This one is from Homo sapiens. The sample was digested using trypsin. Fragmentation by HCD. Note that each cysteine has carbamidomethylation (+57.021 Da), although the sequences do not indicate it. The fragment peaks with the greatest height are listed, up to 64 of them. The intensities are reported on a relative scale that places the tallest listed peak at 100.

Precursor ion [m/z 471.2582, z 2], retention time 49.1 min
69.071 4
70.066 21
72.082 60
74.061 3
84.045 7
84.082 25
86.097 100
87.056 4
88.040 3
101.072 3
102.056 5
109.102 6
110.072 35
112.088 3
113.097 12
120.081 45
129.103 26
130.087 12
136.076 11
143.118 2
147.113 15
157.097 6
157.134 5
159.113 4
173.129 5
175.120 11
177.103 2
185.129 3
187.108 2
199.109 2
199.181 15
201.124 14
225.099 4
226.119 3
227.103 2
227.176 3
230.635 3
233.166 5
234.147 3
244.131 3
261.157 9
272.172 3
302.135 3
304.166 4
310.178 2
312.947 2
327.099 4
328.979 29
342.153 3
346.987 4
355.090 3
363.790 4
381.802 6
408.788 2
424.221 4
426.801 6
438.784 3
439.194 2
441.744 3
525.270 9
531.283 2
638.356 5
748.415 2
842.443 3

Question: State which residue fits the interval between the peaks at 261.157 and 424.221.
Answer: Between the peaks lies a gap of 163.064, matching tyrosine (Y), for which the residue mass is 163.063.

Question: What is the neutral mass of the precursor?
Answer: With 1.00728 as the proton mass, (m/z − 1.00728) × 2 = 940.502 Da.

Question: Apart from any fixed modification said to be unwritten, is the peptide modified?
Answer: The answer is no.

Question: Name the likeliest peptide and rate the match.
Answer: VGFITYNK
Posterior probability: 99%
Alternatives: n/a

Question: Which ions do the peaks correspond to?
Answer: 147.113: y1+, 261.157: y2+, 424.221: y3+, 525.270: y4+, 638.356: y5+, 842.443: y7+, 157.097: b2+, 304.166: b3+, 130.087: y1-NH3+, 244.131: y2-NH3+, 129.103: a2+, 72.082: V immonium, 74.061: T immonium, 84.082: K-NH3 immonium, 86.097: L/I immonium, 87.056: N immonium, 120.081: F immonium, 136.076: Y immonium

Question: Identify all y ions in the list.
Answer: y1, y2, y3, y4, y5 and y7.

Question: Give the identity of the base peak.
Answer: That peak, m/z 86.097, is L/I immonium: the immonium ion of leucine or isoleucine.

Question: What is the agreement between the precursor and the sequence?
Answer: That is an error of 0.0 ppm, since the calculated m/z is 471.2582.